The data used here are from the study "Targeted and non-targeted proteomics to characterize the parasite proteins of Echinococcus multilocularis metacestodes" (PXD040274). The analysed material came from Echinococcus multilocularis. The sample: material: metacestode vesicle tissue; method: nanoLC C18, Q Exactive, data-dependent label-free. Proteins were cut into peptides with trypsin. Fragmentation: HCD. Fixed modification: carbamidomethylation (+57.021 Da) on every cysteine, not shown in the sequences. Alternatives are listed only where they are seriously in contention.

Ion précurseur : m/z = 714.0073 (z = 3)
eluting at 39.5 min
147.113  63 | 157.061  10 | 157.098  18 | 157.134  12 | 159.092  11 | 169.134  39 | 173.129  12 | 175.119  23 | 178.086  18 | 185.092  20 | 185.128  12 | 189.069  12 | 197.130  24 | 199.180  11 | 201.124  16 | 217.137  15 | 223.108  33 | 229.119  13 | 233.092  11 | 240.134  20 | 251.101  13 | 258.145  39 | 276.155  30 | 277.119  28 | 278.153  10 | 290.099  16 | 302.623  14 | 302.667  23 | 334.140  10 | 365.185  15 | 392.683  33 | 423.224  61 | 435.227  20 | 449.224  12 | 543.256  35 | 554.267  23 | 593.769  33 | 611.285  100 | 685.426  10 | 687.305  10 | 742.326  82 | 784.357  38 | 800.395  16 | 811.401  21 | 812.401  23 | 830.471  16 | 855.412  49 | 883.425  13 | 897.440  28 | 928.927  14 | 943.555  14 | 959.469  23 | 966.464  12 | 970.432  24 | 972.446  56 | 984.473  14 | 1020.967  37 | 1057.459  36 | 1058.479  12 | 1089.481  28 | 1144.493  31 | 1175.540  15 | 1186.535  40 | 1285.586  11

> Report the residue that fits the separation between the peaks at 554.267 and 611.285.
Gap 57.018: glycine (G), residue mass 57.021.

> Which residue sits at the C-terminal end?
The residue is lysine (K).

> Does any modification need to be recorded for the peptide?
Nope.

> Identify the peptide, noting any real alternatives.
1) VPSNEREALSSDLMGMFEK | 0.99

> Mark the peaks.
mz,ion
147.113,y1
157.098,internal-PS-CO
157.134,internal-AL-CO
169.134,a2
173.129,internal-LS-CO
185.092,internal-PS
185.128,internal-AL
189.069,internal-MG
197.130,b2
201.124,internal-LS
229.119,internal-DL
258.145,y2-H2O
276.155,y2
277.119,internal-FE
290.099,internal-SSD
423.224,y3
554.267,y4
611.285,y5
742.326,y6
812.401,b7
855.412,y7
883.425,b8
928.927,y16(2+)
970.432,y8
972.446,y17(2+)
1020.967,y18(2+)
1057.459,y9
1144.493,y10
1285.586,b12

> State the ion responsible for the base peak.
What appears at m/z 611.285 is y5, namely the last 5 residues (GMFEK), charge 1+.